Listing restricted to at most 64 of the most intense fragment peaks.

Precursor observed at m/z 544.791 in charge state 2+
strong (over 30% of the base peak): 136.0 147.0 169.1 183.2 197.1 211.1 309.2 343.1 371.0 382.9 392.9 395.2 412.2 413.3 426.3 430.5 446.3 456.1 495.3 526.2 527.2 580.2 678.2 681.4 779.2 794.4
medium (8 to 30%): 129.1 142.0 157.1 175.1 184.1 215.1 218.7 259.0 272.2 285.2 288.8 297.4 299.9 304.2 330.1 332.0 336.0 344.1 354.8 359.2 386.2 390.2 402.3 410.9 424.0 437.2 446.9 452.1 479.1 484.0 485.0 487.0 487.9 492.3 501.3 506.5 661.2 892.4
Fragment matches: y(1) at 147.0 | y(3) at 343.1 | y(6) at 678.2 | y(7) at 779.2 | y(7)²⁺ at 390.2 | y(8) at 892.4 | y(8)²⁺ at 446.9 | b(2) at 197.1 | y(1)-H2O at 129.1 | y(4)-H3PO4 at 412.2 | y(6)-H3PO4 at 580.2 | y(6)-NH3 at 661.2 | y(7)-H3PO4 at 681.4 | y(8)-H3PO4 at 794.4 | a(2) at 169.1
Best match: VPITPAS(ph)PVK
Estimated confidence: 0.95
Close rivals: VPIT(ph)PASPVK, probability 0.05
The doubt is over which residue is modified.
PTMs: phosphorylation on S7
Formula: C47H82N11O16P
Explained intensity: 29%
Backbone bonds with an ion: 5 of 9
Taxon: Mus musculus
Stretches of unproven order: V1-P2, P5-S7, P8-V9

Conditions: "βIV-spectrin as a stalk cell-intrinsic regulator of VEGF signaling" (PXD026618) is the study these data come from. Sample from Mus musculus. Recorded for this sample: material: endothelial cells; extract: phosphopeptide enrichment, Fe-NTA. Instrument used: Orbitrap Fusion Lumos. Fragment m/z values are accurate only to about 0.5.